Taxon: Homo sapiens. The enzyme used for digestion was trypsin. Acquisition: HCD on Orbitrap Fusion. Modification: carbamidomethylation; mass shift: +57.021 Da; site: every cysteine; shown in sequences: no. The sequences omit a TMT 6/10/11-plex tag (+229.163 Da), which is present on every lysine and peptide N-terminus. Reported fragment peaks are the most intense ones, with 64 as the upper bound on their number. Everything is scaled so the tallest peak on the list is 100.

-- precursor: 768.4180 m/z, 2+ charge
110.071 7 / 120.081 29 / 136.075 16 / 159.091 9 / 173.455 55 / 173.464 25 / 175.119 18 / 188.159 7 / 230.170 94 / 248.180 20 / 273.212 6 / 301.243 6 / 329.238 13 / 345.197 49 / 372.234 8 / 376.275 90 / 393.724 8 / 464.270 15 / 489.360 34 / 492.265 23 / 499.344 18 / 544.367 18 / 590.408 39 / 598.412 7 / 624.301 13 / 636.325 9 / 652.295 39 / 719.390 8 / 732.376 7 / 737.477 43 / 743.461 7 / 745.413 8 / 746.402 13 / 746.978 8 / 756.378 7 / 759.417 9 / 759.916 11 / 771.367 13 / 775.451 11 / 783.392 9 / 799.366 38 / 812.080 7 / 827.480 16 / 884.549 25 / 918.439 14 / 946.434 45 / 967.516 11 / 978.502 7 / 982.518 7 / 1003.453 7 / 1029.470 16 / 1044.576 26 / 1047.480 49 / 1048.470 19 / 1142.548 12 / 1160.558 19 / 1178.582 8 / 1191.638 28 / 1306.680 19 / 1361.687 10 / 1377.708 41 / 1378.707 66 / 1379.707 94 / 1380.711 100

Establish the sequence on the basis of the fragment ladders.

With m/z 768.4180 and charge 2+, the precursor has a neutral mass of 1534.821 Da.

The y ladder begins at 19.018 (water plus a proton) and is read from the C-terminus:
y1 376.275: +357.257 = K(+229.16)
y2 489.360: +113.085 = L/I
y3 590.408: +101.048 = T
y4 737.477: +147.069 = F
y5 884.549: +147.072 = F
y6 1044.576: +160.027 = C(+57.02)
y7 1191.638: +147.062 = F
Difference between MH+ and the last y ion: 344.19 = D with the terminal +229.16

Series: b; read from: N-terminus; start: a proton (1.007):
b1 345.197: +344.190 = D with the terminal +229.16
b2 492.265: +147.068 = F
b3 652.295: +160.030 = C(+57.02)
b4 799.366: +147.071 = F
b5 946.434: +147.068 = F
b6 1047.480: +101.046 = T
b7 1160.558: +113.078 = L/I
What remains between the final b ion and the whole peptide (MH+, less water)? 357.26 = K(+229.16)

Calculated mass 1534.826 Da; matched peptide DFCFFTIK. The masses do not tell L from I, so that choice is not read from the ladders.

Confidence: 99%
Labelled peaks: 120.081: Imm-F, 230.170: intact tag, 345.197: b1, 376.275: y1, 464.270: a2, 489.360: y2, 492.265: b2, 590.408: y3, 624.301: a3, 652.295: b3, 737.477: y4, 759.417: p-H2O(2+), 759.916: p-H2O(2+) iso1, 771.367: a4, 799.366: b4, 884.549: y5, 918.439: a5, 946.434: b5, 1029.470: b6-H2O, 1044.576: y6, 1047.480: b6, 1142.548: b7-H2O, 1160.558: b7, 1191.638: y7